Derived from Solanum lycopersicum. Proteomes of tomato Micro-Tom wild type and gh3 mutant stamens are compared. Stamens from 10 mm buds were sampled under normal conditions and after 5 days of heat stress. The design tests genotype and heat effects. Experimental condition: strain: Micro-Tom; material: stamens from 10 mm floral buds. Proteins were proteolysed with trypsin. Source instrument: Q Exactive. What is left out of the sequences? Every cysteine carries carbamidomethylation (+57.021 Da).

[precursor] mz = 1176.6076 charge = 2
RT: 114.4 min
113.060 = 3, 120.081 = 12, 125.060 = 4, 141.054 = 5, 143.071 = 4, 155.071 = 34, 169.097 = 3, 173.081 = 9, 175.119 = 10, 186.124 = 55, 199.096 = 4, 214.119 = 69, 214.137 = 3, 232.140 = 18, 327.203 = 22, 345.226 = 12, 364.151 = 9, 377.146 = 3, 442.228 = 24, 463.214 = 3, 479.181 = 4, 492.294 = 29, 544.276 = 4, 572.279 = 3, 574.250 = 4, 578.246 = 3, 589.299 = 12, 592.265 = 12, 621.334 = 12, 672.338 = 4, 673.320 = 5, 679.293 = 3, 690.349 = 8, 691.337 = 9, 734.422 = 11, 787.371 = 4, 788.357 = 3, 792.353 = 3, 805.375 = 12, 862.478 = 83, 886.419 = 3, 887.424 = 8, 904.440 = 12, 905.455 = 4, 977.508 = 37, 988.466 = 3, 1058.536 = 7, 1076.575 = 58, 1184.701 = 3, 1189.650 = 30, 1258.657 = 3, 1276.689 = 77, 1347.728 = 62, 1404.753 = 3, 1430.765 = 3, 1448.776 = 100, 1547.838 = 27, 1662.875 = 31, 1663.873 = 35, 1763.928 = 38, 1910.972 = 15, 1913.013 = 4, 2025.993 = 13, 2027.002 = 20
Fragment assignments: [(120.08, "immonium F"), (175.12, "y1"), (186.12, "a2"), (214.12, "b2"), (232.14, "y2"), (327.20, "b3"), (345.23, "y3"), (364.15, "int DFT"), (442.23, "b4"), (479.18, "int DFTD"), (492.29, "y4"), (572.28, "b5-NH3"), (589.30, "b5"), (621.33, "y5"), (672.34, "b6-H2O"), (673.32, "b6-NH3"), (690.35, "b6"), (734.42, "y6"), (787.37, "b7-H2O"), (788.36, "b7-NH3"), (805.38, "b7"), (862.48, "y8"), (887.42, "b8-NH3"), (904.44, "b8"), (977.51, "y9"), (988.47, "b9-NH3"), (1076.58, "y10"), (1189.65, "y11"), (1276.69, "y12"), (1347.73, "y13"), (1430.77, "y14-H2O"), (1448.78, "y14"), (1547.84, "y15"), (1662.88, "y16"), (1663.87, "y16 iso1"), (1763.93, "y17"), (1910.97, "y18"), (2025.99, "y19"), (2027.00, "y19 iso1")]
Possible peptides:
1. NVLDFTDVTASIVDGALEFLGR	99%
Mass error: -0.1 ppm
Backbone bonds with an ion: 19 of 21
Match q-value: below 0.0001
Measured neutral mass: 2351.201 Da
Residues the ladder does not order: N1-V2, G15-A16